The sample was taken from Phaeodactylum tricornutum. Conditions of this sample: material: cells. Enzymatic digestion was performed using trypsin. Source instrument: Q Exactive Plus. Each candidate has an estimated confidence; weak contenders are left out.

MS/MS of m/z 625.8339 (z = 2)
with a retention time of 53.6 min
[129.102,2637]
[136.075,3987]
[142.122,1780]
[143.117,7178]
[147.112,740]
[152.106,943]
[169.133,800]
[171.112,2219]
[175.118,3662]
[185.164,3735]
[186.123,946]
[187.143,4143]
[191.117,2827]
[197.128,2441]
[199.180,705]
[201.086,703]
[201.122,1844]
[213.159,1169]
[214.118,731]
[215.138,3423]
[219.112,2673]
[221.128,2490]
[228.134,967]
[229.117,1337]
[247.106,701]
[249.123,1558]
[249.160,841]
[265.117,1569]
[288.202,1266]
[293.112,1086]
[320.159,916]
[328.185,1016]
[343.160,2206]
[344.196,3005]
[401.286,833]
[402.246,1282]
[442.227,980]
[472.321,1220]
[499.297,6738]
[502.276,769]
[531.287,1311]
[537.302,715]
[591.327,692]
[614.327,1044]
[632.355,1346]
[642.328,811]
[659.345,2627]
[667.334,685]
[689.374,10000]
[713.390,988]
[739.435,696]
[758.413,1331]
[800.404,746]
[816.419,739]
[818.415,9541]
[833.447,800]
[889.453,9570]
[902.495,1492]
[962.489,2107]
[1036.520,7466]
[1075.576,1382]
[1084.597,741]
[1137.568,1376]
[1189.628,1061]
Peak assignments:
175.118 y1
288.202 y2
401.286 y3
472.321 y4
632.355 y5
689.374 y6
818.415 y7
889.453 y8
1036.520 y9
1137.568 y10
215.138 b2
800.404 y7-H2O
197.128 b2-H2O
344.196 b3-H2O
187.143 a2
191.117 int(FA-CO)
201.086 int(AE)
219.112 int(FA)
221.128 int(TF-CO)
249.123 int(TF)
320.159 int(TFA)
Putative peptide: LTFAEGC[Carbamidomethyl]ALLR
Conf.: 99%
Modified residues: carbamidomethylation on C7; Elemental formula: C55H91N15O16S; Theoretical neutral mass: 1249.6489 Da; Mass error: +3.5 ppm; Matched intensity: 51%; Backbone bonds with an ion: 10 of 10; From protein: aspartate--tRNA ligase (PTTT1_LOCUS7921, A0A8J9TF93)